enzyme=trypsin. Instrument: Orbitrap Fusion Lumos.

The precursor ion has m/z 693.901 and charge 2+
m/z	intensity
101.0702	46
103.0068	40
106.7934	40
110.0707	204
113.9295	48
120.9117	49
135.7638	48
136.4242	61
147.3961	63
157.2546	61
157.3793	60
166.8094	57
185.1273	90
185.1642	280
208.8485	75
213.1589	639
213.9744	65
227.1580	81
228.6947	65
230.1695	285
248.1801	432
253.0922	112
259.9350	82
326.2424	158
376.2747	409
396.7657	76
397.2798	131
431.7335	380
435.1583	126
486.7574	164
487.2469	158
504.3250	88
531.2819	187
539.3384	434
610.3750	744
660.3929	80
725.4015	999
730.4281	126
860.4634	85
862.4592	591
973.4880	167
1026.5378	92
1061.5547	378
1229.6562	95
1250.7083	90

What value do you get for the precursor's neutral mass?
Neutral mass = 2 × (m/z − 1.00728) = 1385.787 Da.

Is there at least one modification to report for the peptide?
Yes - a TMT 6/10/11-plex tag on K10.

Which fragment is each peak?
  101.0702 Imm-Q
  110.0707 Imm-H
  185.1273 int IA
  185.1642 a2
  213.1589 b2
  230.1695 tag ion
  253.0922 int HD
  326.2424 b3
  376.2747 y1
  397.2798 b4
  431.7335 y5++
  486.7574 y6-H2O++
  487.2469 y6-NH3++
  531.2819 y7++
  539.3384 y2
  610.3750 y3
  725.4015 y4
  862.4592 y5
  973.4880 y6-NH3
  1061.5547 y7

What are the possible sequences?
VLIAQHDAYK(+229.16)
How sure: high